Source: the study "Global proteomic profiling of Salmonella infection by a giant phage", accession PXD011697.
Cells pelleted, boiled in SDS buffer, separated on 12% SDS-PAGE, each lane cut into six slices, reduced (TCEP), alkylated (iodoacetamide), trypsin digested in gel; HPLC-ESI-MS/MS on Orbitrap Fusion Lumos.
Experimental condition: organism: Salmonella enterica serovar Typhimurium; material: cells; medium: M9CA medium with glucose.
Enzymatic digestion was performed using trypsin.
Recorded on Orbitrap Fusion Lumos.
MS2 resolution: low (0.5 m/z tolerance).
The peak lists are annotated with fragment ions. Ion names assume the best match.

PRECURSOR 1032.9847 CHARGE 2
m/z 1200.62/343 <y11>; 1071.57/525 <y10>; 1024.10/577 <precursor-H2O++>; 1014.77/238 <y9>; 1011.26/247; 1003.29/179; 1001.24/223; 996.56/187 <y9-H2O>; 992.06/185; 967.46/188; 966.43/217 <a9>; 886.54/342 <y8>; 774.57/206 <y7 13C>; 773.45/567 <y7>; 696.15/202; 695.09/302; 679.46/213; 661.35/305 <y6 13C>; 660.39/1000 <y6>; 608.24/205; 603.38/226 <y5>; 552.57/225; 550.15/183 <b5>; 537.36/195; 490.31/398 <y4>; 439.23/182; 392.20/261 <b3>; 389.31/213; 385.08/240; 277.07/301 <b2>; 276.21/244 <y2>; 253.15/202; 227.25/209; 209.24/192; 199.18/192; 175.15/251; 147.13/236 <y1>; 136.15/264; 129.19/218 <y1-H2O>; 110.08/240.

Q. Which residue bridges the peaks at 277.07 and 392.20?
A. Spacing 115.13 -> aspartate (D), residue mass 115.03.

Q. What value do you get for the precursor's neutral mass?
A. 2063.955 Da, i.e. (m/z − 1.00728) × 2.

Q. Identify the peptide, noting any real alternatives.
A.
  M[+15.9949]EDGTESVEGQIIGLDVEK | 0.99

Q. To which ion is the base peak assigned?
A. m/z 660.39, ion y6, the last 6 residues (GLDVEK), charge 1+.

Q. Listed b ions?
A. b2, b3 and b5.

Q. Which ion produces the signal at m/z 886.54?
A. Assignment for m/z 886.54: y8, i.e. the last 8 residues (IIGLDVEK), charge 1+.